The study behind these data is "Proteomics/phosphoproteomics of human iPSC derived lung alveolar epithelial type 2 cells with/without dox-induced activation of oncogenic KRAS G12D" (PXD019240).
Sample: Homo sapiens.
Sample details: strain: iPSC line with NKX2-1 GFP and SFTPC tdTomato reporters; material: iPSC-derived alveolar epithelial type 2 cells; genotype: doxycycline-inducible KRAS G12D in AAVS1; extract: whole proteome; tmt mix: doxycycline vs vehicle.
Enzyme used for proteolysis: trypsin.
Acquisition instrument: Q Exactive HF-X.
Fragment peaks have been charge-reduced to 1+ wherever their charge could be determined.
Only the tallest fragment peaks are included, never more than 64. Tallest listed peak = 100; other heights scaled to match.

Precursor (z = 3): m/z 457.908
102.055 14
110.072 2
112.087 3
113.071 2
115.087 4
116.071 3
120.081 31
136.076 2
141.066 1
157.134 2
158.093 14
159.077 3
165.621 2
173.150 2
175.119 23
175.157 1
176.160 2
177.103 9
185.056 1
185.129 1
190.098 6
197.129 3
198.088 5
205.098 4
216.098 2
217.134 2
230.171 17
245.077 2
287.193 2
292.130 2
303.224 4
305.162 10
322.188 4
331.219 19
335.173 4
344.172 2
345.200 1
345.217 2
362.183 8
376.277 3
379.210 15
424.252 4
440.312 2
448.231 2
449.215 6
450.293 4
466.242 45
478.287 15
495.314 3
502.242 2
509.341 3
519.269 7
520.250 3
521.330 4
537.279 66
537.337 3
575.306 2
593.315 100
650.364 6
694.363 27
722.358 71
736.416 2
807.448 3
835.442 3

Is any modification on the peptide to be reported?
Reportable modification: yes; a TMT 6/10/11-plex tag on the N-terminus.

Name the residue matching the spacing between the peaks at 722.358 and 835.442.
The residue matching the gap of 113.084 is leucine or isoleucine (L/I), residue mass 113.084.

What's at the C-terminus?
Arginine, symbol R.

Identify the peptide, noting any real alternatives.
[TMT6plex]-TFDEIASGFR [firm, 99%]

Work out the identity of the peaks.
* 102.055 = Imm-E
* 112.087 = Imm-R-NH3
* 120.081 = Imm-F
* 141.066 = int AS-H2O
* 157.134 = int IA-CO
* 158.093 = y1-NH3
* 159.077 = int AS
* 175.119 = y1
* 177.103 = int GF-CO
* 185.129 = int IA
* 198.088 = int ASG-H2O
* 205.098 = int GF
* 216.098 = int ASG
* 230.171 = tag ion
* 245.077 = int DE
* 292.130 = int SGF
* 303.224 = a1
* 305.162 = y2-NH3
* 322.188 = y2
* 331.219 = b1
* 362.183 = y3-NH3
* 379.210 = y3
* 448.231 = y4-H2O
* 449.215 = y4-NH3
* 450.293 = a2
* 466.242 = y4
* 478.287 = b2
* 519.269 = y5-H2O
* 520.250 = y5-NH3
* 537.279 = y5
* 575.306 = b3-H2O
* 593.315 = b3
* 650.364 = y6
* 694.363 = a4
* 722.358 = b4
* 807.448 = a5
* 835.442 = b5

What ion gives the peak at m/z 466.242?
mz=466.242; ion=y4; description=the last 4 residues (SGFR), charge 1+

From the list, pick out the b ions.
b1, b2, b3, b4 and b5.

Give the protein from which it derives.
Solute carrier family 2, facilitated glucose transporter member 1 (SLC2A1, P11166), residues 459 to 468.